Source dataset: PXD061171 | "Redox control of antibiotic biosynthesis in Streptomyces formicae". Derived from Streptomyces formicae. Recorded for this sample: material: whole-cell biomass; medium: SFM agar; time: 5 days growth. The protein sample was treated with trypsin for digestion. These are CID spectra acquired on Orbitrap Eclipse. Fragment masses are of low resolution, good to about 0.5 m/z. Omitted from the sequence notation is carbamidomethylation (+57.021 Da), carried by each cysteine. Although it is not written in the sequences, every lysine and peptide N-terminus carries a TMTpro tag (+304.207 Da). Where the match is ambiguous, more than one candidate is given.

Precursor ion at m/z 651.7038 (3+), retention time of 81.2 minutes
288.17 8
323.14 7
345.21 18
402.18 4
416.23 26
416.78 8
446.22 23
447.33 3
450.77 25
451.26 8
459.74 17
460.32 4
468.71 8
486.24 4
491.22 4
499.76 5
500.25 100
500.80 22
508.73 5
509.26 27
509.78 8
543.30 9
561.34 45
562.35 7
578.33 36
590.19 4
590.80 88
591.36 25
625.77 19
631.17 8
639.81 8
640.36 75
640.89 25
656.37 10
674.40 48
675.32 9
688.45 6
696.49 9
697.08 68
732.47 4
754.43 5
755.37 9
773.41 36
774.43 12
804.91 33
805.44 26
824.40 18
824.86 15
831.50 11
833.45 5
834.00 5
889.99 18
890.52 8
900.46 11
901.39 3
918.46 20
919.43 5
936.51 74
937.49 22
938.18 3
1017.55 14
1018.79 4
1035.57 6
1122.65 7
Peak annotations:
ion	m/z
y2	288.17
y3	345.21
y4	446.22
y5	561.34
y6	674.40
y7	773.41
y8	936.51
y8^2+	468.71
y9	1035.57
y10	1122.65
y12^2+	639.81
b3	578.33
b5	732.47
b6	831.50
b6^2+	416.23
b7	918.46
b8	1017.55
b9^2+	590.80
b11^2+	697.08
b12^2+	754.43
b13^2+	804.91
b14^2+	833.45
b15^2+	889.99
y5-H2O	543.30
y6-H2O	656.37
y7-H2O	755.37
b7-H2O	900.46
b8-H2O^2+	500.25
b14-H2O^2+	824.40
y8-H2O^2+ or b7^2+	459.74
b8^2+ or y9-H2O^2+	509.26
y4 13C	447.33
y5 13C	562.35
b7-H2O 13C	901.39
y8 13C	937.49
Best candidate: TTAPGVSVYVIDTGLR - 0.99
Chemical formula: C81[13C]7H146N20[15N]2O27
Precursor error: -0.4 ppm
Share of listed intensity explained: 70%
Bonds covered: 13 of 15
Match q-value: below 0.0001
Protein: Alkaline serine exoprotease A (KY5_0516c, A0A291Q224)
Location: 160-175
Precursor neutral mass: 1952.090 Da
Stretches of unproven order: T1-A3